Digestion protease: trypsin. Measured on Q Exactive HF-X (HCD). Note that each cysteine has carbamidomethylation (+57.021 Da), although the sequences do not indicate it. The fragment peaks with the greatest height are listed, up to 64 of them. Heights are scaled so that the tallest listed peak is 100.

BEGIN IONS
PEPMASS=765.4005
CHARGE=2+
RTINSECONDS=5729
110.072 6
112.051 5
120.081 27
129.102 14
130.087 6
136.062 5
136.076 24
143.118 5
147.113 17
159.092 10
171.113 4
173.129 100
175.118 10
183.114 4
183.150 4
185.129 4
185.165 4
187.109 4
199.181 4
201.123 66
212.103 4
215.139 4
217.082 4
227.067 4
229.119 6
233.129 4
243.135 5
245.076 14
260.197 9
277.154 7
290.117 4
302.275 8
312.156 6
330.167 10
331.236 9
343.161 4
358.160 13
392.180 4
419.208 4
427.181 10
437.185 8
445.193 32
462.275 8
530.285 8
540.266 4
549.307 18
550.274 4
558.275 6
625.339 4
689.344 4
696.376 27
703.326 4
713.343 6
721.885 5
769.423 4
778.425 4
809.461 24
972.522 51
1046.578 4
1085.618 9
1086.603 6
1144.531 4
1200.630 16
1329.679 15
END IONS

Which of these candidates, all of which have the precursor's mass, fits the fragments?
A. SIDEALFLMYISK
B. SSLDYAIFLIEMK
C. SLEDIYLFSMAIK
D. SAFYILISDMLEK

Choose C, SLEDIYLFSMAIK.

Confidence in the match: 99%
Fragment ions: a2 at 173.13 | b2 at 201.12 | y8 at 972.52 | b4 at 445.19 | y6 at 696.38 | immonium F at 120.08 | immonium Y at 136.08 | y7 at 809.46 | y5 at 549.31 | y1 at 147.11 | y10 at 1200.63 | y11 at 1329.68 | internal ED at 245.08 | y1-H2O at 129.10 | internal LED at 358.16 | b4-H2O at 427.18 | b3 at 330.17 | y3 at 331.24 | y9 at 1085.62 | y2 at 260.20 | internal FSMA at 437.19 | a5 at 530.29 | y4 at 462.28 | internal IY at 277.15 | y1-NH3 at 130.09 | internal DI at 229.12 | b5 at 558.28 | b3-H2O at 312.16 | y12 2+ at 721.89 | internal LE at 243.14 | internal DIY at 392.18 | internal SMA at 290.12 | internal ED-H2O at 227.07 | b6-H2O at 703.33 | internal AI at 185.13 | b5-H2O at 540.27 | b2-H2O at 183.11 | internal LE-CO at 215.14 | internal ED-CO at 217.08